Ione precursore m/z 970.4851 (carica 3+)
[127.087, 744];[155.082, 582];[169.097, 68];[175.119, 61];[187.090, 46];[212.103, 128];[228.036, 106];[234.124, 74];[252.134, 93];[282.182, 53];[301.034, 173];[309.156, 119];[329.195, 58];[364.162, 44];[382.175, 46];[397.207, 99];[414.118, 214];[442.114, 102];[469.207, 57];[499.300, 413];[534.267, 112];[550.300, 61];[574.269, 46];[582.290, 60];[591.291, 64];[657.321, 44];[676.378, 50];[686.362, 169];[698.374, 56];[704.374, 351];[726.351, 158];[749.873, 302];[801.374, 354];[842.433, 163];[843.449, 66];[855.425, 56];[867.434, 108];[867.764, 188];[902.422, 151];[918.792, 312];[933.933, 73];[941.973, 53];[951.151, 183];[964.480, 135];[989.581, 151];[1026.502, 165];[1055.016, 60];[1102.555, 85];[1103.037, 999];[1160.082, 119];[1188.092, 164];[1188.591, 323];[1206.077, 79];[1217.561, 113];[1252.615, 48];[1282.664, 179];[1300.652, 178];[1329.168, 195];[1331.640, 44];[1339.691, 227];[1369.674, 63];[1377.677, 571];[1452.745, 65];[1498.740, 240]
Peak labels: 175.119 [y1 +R] | 329.195 [y3 +PG] | 499.300 [y5 +GL] | 855.425 [y9] | 1026.502 [y11 +GN] | 726.351 [y15 2+] | 933.933 [y20 2+] | 1103.037 [y24 2+] | 1188.092 [y26 2+ +GL] | 1300.652 [y28 2+ +PQ] | 1329.168 [y29 2+ +G] | 1377.677 [y30 2+ +P] | 918.792 [y30 3+] | 155.082 [b2 +GP] | 252.134 [b3 +P] | 309.156 [b4 +G] | 534.267 [b6 +PQ] | 591.291 [b7 +G] | 704.374 [b8 +L] | 941.973 [b21 2+] | 234.124 [b3-H2O] | 574.269 [b7-NH3] | 686.362 [b8-H2O] | 127.087 [a2] | 676.378 [a8] | 964.480 [precursor-NH3 3+] | 212.103 [int(NP)] | 550.300 [int(PGPQGL)] | 1188.591 [y26 2+ isotope]
Best candidate: GPPGPQGLPGLAGTAGEPGRDGNPGSDGLPGR isolated at M+1 90%
PTMs: none | Elemental formula: C122H194N40O43 | Calculated monoisotopic mass: 2907.4223 Da | Backbone bonds with an ion: 13 of 31 | Source protein: Collagen alpha-1(III) chain (COL3A1, P02461) | Organism: Homo sapiens | Stretches of unproven order: G1-P2, P5-Q6, P9-A12, G13-E17, P18-D21, G22-N23, P24-D27, G28-L29, P30-G31

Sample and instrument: Sample origin: Homo sapiens. The sample was digested using trypsin. Fragmented by HCD.